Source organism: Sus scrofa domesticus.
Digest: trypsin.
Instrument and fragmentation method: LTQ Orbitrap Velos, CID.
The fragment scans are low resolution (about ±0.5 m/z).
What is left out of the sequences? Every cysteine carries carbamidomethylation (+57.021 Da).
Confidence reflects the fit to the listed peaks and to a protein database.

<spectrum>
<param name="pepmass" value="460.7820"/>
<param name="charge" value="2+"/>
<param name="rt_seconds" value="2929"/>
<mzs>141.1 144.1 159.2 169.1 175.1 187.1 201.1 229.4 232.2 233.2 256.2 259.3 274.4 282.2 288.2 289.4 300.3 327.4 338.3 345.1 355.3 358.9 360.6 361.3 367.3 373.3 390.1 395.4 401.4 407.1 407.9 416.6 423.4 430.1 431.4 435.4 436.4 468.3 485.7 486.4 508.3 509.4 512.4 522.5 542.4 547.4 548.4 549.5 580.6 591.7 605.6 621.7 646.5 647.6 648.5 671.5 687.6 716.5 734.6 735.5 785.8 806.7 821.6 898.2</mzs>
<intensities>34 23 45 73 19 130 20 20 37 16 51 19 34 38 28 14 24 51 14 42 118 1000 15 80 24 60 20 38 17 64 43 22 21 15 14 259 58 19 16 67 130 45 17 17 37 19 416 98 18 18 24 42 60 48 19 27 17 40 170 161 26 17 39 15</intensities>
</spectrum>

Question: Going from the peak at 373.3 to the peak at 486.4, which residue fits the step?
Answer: The separation is 113.1, consistent with leucine or isoleucine (L/I) at residue mass 113.1.

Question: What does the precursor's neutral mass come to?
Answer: Mass (neutral) 919.549 Da, computed as (m/z − 1.00728) × 2.

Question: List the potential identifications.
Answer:
1. VSSVIFIR (high)

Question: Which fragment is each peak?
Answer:
288.2: y2
435.4: y3
548.4: y4
734.6: y6
821.6: y7
187.1: b2
373.3: b4
486.4: b5
716.5: y6-H2O
358.9: y6-H2O++
169.1: b2-H2O
256.2: b3-H2O
355.3: b4-H2O
159.2: a2
436.4: y3 isotope
549.5: y4 isotope